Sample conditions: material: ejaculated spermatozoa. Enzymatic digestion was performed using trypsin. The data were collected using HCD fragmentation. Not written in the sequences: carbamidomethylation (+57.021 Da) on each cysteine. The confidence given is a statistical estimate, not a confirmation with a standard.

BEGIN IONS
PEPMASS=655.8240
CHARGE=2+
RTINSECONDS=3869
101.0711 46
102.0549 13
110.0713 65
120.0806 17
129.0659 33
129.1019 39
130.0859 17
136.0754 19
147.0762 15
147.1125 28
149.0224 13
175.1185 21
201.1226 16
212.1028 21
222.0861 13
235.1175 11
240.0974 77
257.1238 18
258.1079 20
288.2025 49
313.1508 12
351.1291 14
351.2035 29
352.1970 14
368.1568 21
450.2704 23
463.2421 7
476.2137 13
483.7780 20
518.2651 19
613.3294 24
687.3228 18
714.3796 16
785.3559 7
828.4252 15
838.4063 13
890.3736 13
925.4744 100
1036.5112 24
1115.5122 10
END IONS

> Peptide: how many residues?
It contains 11 residues.

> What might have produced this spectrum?
EQQPNTYVGFK
Confidence: 99%

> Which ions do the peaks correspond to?
101.0711 Q immonium, 102.0549 a1, 120.0806 F immonium, 129.1019 y1-H2O, 130.0859 y1-NH3, 136.0754 Y immonium, 147.1125 y1, 212.1028 internal PN, 240.0974 b2-H2O, 257.1238 internal QQ, 258.1079 b2, 313.1508 internal PNT, 351.2035 y3, 368.1568 b3-H2O, 450.2704 y4, 463.2421 y8^2, 476.2137 internal PNTY, 518.2651 y9-H2O^2, 613.3294 y5, 714.3796 y6, 828.4252 y7, 925.4744 y8, 1036.5112 y9-NH3

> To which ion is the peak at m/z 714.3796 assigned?
Ion y6 is the peak at m/z 714.3796: the last 6 residues (TYVGFK), charge 1+.

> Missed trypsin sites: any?
No.

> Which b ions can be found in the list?
b2.